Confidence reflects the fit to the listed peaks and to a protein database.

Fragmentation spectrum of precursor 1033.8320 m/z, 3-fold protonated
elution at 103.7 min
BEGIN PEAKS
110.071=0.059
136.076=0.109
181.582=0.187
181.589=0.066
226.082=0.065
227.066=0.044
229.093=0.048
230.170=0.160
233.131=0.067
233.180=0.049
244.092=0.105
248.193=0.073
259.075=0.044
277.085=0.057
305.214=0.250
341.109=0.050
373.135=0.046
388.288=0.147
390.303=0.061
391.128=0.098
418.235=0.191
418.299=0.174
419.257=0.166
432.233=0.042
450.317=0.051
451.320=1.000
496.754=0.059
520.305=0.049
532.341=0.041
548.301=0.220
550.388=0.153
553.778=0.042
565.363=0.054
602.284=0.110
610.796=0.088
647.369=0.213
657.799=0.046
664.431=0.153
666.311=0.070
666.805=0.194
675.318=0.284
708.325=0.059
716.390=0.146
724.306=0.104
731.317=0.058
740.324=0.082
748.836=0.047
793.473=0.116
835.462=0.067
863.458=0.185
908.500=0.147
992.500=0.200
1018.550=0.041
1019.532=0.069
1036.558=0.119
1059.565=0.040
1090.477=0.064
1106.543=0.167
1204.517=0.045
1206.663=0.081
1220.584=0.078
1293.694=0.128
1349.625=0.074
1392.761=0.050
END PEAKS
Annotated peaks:
451.320,y1 +K[TMTpro]
550.388,y2 +V
664.431,y3 +N
793.473,y4 +E
908.500,y5 +D
1036.558,y6 +Q
1206.663,y8 +GI
1293.694,y9 +S
1392.761,y10 +V
419.257,b1 +[TMTpro]-N
548.301,b2 +E
647.369,b3 +V
1090.477,b6 +S[Phospho]FE
1204.517,b7 +N
1018.550,y6-H2O
1019.532,y6-NH3
716.390,b4-H3PO4
863.458,b5-H3PO4
992.500,b6-H3PO4
1106.543,b7-H3PO4
1220.584,b8-H3PO4
1349.625,b9-H3PO4
520.305,a2
226.082,EN-H2O internal
229.093,NN internal
244.092,EN internal
259.075,EM[Oxidation]-H2O internal
277.085,EM[Oxidation] internal
373.135,QDE internal
391.128,NEM[Oxidation] internal
305.214,tag ion
Best match: [TMTpro]-NEVS[Phospho]FENNEM[Oxidation]IVSGIQDENVK[TMTpro] 99%
Mods: a TMTpro tag on the N-terminus, phosphorylation on S4, oxidation on M10 and a TMTpro tag on K21 | Monoisotopic mass: 3098.4765 Da | Protein's organism: Plasmodium falciparum | Precursor neutral mass: 3098.474 Da

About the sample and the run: This sample is of Plasmodium falciparum 3D7 origin. Digestion protease: trypsin. Mass spectrometer Orbitrap Eclipse, fragmentation HCD.